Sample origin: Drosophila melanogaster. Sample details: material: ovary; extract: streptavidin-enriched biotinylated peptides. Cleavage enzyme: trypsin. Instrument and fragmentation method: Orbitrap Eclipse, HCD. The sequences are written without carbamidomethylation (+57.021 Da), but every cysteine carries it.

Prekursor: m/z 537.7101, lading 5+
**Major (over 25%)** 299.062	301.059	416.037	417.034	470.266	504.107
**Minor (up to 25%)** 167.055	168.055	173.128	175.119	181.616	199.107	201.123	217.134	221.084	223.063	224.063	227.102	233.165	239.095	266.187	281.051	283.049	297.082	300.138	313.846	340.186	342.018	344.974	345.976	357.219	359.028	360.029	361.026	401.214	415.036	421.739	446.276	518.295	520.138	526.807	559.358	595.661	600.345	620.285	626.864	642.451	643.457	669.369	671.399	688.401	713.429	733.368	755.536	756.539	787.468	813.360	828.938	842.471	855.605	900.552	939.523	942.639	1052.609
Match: GIKFLEVIKPFCSILPEIAKPER
Match confidence: high, 99%
PTMs: only the fixed ones
Error: +0.2 ppm
Matched intensity: 24%
Species: Drosophila melanogaster
Precursor neutral mass: 2683.514 Da
Order taken from the database: G1-F4, P10-C12, S13-I14, A19-K20, P21-E22
Matched peaks: y(1) (175.119) | y(8)^3 (313.846) | LPE internal (340.186) | y(6)^2 (357.219) | y(3) (401.214) | y(7)^2 (421.739) | b(4) (446.276) | y(8)^2 (470.266) | y(9)-NH3^2 (518.295) | y(9)^2 (526.807) | b(5) (559.358) | y(15)^3 (595.661) | y(5) (600.345) | y(11)^2 (626.864) | b(6) (688.401) | y(6) (713.429) | b(7) (787.468) | y(14)^2 (828.938) | y(7) (842.471) | b(8) (900.552) | y(8) (939.523) | y(9) (1052.609)